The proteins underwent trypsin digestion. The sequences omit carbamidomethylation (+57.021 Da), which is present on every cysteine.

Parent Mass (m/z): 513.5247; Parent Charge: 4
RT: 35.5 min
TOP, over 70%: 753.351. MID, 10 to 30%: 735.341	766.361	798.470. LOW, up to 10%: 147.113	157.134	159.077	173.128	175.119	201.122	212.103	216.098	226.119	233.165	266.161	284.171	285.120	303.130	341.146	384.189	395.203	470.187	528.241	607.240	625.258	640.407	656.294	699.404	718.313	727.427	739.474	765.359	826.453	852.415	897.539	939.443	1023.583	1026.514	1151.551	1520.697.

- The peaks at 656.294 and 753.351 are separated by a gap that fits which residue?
  The residue mass of proline (P) is 97.053, which matches the gap of 97.057.

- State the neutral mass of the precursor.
  By the relation M = (m/z − 1.00728) × 4, M is 2050.070 Da.

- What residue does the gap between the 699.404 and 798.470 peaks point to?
  They sit 99.066 apart, and that matches valine (V) (residue mass 99.068).

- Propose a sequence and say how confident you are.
    ASAIDKLVVTNSVPQDEHK (99%)

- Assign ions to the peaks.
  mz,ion
147.113,y1
159.077,b2
173.128,internal VT-CO
201.122,internal VT
212.103,b3-H2O
216.098,internal TN
226.119,internal PQ
266.161,y2-H2O
284.171,y2
285.120,internal TNS-H2O
303.130,internal TNS
341.146,internal PQD
395.203,y3-H2O
470.187,internal PQDE
528.241,y4
656.294,y5
699.404,b7
735.341,y6-H2O
753.351,y6
798.470,b8
852.415,y7
897.539,b9
939.443,y8

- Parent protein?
  ribose-phosphate diphosphokinase (SMACR_02469, A0A8S8ZNB0), residues 358 to 376.

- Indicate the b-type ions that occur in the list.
  b2, b7, b8 and b9.

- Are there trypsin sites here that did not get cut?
  Yes; the enzyme missed 1, after K6.

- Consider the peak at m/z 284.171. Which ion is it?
  m/z 284.171 represents y2, namely the last 2 residues (HK), charge 1+.